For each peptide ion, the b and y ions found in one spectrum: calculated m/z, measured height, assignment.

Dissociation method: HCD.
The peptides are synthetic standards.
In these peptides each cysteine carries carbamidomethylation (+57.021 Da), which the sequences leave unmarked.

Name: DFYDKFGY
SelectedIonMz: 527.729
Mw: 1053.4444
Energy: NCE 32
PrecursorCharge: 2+
moz: [182.081, 239.103, 263.103, 386.171, 396.682, 426.166, 470.216, 514.266, 541.193, 629.293, 792.356, 816.356, 873.378]
relInt: [40, 11, 47, 9, 9, 2, 3, 26, 1, 64, 100, 2, 3]
label: ["y1", "y2", "b2", "y3", "y6++", "b3", "y7++", "y4", "b4", "y5", "y6", "b6", "b7"]

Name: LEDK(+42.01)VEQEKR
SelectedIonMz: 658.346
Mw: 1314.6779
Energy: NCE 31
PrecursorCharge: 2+
moz: [175.119, 243.134, 303.214, 358.161, 432.257, 479.769, 528.266, 537.283, 560.315, 601.804, 627.335, 689.358, 788.426, 958.532, 1073.559]
relInt: [45, 38, 47, 12, 12, 31, 30, 79, 38, 41, 14, 100, 86, 29, 97]
label: ["y1", "b2", "y2", "b3", "y3", "y7++", "b4", "y8++", "y4", "y9++", "b5", "y5", "y6", "y7", "y8"]

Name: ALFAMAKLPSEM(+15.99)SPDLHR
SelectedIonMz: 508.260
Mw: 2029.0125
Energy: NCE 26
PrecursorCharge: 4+
moz: [156.593, 175.119, 185.128, 213.135, 312.178, 319.174, 332.197, 362.690, 395.517, 403.234, 425.262, 436.208, 475.910, 499.589, 500.729, 534.274, 540.289, 543.269, 544.245, 566.948, 592.772, 615.971, 637.342, 649.314, 653.666, 713.361, 724.374, 733.407, 748.880, 814.400, 846.491, 849.919, 871.409, 1000.452, 1087.484, 1184.536, 1297.620]
relInt: [2, 9, 60, 8, 8, 33, 20, 10, 15, 7, 14, 15, 5, 15, 5, 3, 8, 70, 9, 69, 78, 100, 63, 28, 4, 19, 31, 4, 61, 79, 5, 33, 10, 2, 3, 18, 2]
label: ["y2++", "y1", "b2", "y3++", "y2", "y5++", "b3", "y6++", "y10+++", "b4", "y3", "y7++", "y12+++", "y13+++", "y8++", "b5", "y4", "y14+++", "y9++", "y15+++", "y10++", "y16+++", "y5", "y11++", "y17+++", "y12++", "y6", "b7", "y13++", "y14++", "b8", "y15++", "y7", "y8", "y9", "y10", "y11"]

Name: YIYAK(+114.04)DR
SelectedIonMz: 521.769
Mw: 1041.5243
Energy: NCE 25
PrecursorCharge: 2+
moz: [175.119, 277.155, 290.146, 383.696, 440.218, 532.284, 603.321, 766.384, 879.468]
relInt: [1, 27, 2, 16, 5, 8, 17, 100, 4]
label: ["y1", "b2", "y2", "y5++", "b3", "y3", "y4", "y5", "y6"]

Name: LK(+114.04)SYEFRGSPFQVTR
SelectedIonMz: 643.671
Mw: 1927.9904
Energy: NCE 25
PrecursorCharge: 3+
moz: [175.119, 356.229, 374.211, 443.261, 519.772, 591.799, 597.823, 662.344, 735.367, 743.875, 747.415, 787.392, 891.468, 908.460]
relInt: [1, 9, 2, 3, 1, 3, 14, 3, 3, 11, 3, 100, 2, 17]
label: ["y1", "b2", "y6++", "b3", "b7++", "b9++", "y10++", "y11++", "b5", "y12++", "y6", "y13++", "y8", "y14++"]

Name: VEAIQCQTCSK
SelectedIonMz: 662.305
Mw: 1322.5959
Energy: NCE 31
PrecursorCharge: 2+
moz: [147.113, 229.118, 234.145, 300.155, 394.175, 413.239, 456.189, 495.223, 512.731, 541.298, 548.250, 612.771, 623.282, 783.312, 911.371, 1024.455, 1095.492, 1224.535]
relInt: [5, 99, 13, 100, 19, 9, 12, 28, 6, 2, 2, 1, 17, 77, 89, 42, 71, 9]
label: ["y1", "b2", "y2", "b3", "y3", "b4", "y7++", "y4", "y8++", "b5", "y9++", "y10++", "y5", "y6", "y7", "y8", "y9", "y10"]

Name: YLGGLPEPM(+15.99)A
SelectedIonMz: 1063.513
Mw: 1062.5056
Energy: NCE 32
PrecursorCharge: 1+
moz: [237.090, 277.155, 334.143, 391.198, 504.282, 560.238, 673.323, 730.377]
relInt: [5, 2, 100, 7, 3, 22, 2, 2]
label: ["y2", "b2", "y3", "b4", "b5", "y5", "y6", "b7"]

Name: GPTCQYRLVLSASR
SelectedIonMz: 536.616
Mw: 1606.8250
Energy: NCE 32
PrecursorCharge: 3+
moz: [155.081, 175.119, 256.129, 262.151, 333.188, 420.220, 432.195, 451.283, 488.737, 532.814, 533.304, 596.844, 632.373, 676.859, 727.383, 745.457, 976.467]
relInt: [13, 5, 5, 1, 3, 20, 4, 5, 3, 18, 37, 25, 8, 69, 100, 5, 3]
label: ["b2", "y1", "b3", "y2", "y3", "y4", "b7++", "y8++", "b8++", "y9++", "y5", "y10++", "y6", "y11++", "y12++", "y7", "b8"]